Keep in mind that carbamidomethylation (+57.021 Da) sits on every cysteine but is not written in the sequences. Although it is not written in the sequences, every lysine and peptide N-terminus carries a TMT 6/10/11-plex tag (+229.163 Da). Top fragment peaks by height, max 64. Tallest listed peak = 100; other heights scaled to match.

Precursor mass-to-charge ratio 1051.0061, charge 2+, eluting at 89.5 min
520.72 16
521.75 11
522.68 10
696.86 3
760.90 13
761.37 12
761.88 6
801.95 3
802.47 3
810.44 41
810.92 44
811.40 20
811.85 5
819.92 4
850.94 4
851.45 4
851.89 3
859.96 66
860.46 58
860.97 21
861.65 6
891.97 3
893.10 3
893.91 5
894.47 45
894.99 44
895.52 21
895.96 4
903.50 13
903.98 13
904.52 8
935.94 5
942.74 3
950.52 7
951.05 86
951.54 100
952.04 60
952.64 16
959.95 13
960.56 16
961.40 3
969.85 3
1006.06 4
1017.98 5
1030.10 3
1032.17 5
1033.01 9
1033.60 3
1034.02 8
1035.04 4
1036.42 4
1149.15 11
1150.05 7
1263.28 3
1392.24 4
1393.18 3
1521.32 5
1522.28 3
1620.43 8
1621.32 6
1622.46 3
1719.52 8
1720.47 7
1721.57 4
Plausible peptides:
* GCIEMDTLNEEVVSLY (confidence 90%)
PTMs: only the fixed ones; Chemical formula: C87[13C]4H146N19[15N]O32S2; Monoisotopic mass: 2099.9958 Da; Error: +0.9 ppm; Share of listed intensity explained: 7%; Bonds covered: 5 of 15; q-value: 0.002; Protein: Laminin subunit alpha-5 (LAMA5, O15230); Location: 2898-2913; Residues the ladder does not order: G1-L8, N9-E10, S14-Y16
Identified fragments:
ion	m/z
b8	1149.15
b10	1392.24
b11	1521.32
b12	1620.43
b13	1719.52
b5-H2O	801.95
b8 M+1	1150.05
b10 M+1	1393.18
b11 M+1	1522.28
b12 M+1	1621.32
b13 M+1	1720.47

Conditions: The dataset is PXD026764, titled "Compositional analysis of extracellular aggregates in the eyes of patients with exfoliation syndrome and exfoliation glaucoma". The sample material stems from Homo sapiens. Proteolytic enzyme: trypsin. Spectra were recorded on Orbitrap Fusion using CID fragmentation. Fragment tolerance: 0.5 m/z.